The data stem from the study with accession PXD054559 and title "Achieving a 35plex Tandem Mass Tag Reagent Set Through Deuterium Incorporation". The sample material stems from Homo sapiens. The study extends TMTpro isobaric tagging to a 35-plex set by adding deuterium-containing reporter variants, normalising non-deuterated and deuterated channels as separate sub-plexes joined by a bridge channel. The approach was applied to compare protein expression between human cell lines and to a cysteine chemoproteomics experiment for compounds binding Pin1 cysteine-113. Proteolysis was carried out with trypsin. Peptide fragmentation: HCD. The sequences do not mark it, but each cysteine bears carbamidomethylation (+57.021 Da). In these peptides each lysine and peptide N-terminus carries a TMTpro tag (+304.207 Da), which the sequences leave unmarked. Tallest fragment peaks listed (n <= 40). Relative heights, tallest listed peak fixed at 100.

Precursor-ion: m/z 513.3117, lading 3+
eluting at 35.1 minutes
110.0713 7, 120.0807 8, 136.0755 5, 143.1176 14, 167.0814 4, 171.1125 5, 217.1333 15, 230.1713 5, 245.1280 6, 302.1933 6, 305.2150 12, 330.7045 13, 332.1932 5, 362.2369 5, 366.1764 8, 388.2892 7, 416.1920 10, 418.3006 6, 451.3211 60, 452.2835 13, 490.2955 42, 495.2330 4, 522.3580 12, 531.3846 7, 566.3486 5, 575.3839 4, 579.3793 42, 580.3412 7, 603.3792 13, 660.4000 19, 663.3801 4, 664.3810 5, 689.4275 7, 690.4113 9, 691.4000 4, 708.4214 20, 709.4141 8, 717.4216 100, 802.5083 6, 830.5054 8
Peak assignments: [(717.42, "b5"), (451.32, "y1"), (490.30, "b2"), (579.38, "y3"), (708.42, "y4"), (660.40, "b4"), (143.12, "internal-LG-CO"), (603.38, "b3"), (522.36, "y2"), (305.22, "tag ion"), (690.41, "y4-H2O"), (830.51, "b6"), (689.43, "a5"), (580.34, "y9-NH3^2+"), (802.51, "a6"), (362.24, "b1"), (171.11, "internal-LG"), (691.40, "y4-NH3"), (575.38, "a3")]
Candidate sequences: {"GQLGGIEGAK": 0.99}
PTMs: only the fixed ones | Formula: C55[13C]14H118N14[15N]4O20 | Monoisotopic mass: 1536.9121 Da | Explained intensity: 72% | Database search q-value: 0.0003 | Source protein: E3 ubiquitin-protein ligase HERC2 (HERC2, O95714) | Protein positions: 3963-3972 | Organism: Homo sapiens | Neutral mass: 1536.913 Da | Order taken from the database: none